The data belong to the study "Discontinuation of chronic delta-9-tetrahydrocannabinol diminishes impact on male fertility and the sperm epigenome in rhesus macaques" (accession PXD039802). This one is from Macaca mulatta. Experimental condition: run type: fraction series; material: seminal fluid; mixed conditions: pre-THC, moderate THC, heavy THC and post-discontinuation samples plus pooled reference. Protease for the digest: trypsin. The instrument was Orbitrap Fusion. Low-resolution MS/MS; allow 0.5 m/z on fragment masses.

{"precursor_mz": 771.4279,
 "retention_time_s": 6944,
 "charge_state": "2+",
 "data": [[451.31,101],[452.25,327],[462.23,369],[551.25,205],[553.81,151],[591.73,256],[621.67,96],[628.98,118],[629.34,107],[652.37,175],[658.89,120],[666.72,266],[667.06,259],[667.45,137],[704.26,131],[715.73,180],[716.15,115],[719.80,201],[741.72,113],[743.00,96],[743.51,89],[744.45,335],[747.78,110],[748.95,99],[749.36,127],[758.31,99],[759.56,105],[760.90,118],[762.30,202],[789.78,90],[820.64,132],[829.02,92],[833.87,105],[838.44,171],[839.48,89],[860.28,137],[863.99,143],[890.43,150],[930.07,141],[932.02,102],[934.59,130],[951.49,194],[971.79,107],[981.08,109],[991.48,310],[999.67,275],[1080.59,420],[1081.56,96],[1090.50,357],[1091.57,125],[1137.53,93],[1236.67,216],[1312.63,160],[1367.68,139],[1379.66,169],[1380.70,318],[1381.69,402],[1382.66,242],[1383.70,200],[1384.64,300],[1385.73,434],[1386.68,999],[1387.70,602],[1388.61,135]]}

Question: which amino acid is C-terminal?
Residue: arginine (R).

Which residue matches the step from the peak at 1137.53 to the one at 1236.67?
The observed gap, 99.14, agrees with the residue mass of valine (V), 99.07.

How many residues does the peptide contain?
Its length is 10 residues.

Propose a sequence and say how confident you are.
[+304.2071]-FVTWIEGVMR
Estimated confidence: 0.99
Other candidates: n/a

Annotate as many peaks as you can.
{"y4": 462.23, "y6": 704.26, "y7": 890.43, "y8": 991.48, "y9": 1090.50, "b1": 452.25, "b2": 551.25, "b3": 652.37, "b4": 838.44, "b5": 951.49, "b6": 1080.59, "b7": 1137.53, "b8": 1236.67, "b9": 1367.68, "precursor-18^2": 762.30, "b4 iso1": 839.48, "b6 iso1": 1081.56, "y9 iso1": 1091.57}